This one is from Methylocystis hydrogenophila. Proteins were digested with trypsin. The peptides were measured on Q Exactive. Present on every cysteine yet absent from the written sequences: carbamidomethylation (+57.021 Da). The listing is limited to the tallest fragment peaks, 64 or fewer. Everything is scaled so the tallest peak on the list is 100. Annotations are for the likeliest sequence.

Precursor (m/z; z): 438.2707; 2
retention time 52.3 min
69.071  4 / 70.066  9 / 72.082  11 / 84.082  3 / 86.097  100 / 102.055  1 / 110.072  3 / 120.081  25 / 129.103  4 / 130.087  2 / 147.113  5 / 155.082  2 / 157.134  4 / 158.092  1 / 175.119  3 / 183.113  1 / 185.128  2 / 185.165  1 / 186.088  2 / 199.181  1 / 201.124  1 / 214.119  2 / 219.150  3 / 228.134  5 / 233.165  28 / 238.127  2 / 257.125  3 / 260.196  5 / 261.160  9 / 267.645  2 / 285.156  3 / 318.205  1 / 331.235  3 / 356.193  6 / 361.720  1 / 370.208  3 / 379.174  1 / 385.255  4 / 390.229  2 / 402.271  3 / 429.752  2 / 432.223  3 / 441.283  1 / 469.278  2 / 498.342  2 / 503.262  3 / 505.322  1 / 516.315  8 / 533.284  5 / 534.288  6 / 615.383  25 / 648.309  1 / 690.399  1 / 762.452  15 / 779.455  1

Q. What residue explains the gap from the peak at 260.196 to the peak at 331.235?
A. The gap amounts to 71.039; the matching residue is alanine (A) at residue mass 71.037.

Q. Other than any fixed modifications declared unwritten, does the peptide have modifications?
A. No modification to report.

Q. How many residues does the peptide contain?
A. Residue count: 8.

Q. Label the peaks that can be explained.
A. {"imm(V)": 72.082, "imm(K-NH3)": 84.082, "imm(L/I)": 86.097, "imm(F)": 120.081, "y1-H2O": 129.103, "y1-NH3": 130.087, "y1": 147.113, "int(AI-CO)": 157.134, "int(NA-CO)": 158.092, "int(AI)": 185.128, "int(NA)": 186.088, "int(VN)": 214.119, "a2": 233.165, "int(NAA)": 257.125, "y2": 260.196, "b2": 261.160, "int(VNA)": 285.156, "y3": 331.235, "int(VNAA)": 356.193, "int(NAAI)": 370.208, "y4": 402.271, "int(FVNA)": 432.223, "y5": 516.315, "y6": 615.383, "y7": 762.452}

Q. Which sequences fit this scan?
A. IFVNAAIK, almost certain, 99%

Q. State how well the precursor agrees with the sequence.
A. From the calculated m/z, 438.2711, an error of -0.9 ppm follows.

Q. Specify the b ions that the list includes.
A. b2.

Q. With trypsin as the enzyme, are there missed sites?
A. No.

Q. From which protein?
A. Penicillin-insensitive murein endopeptidase (EHO51_14880, A0A3G8M7E7, Methylocystis rosea), residues 220 to 227 (shared; other genes: 1).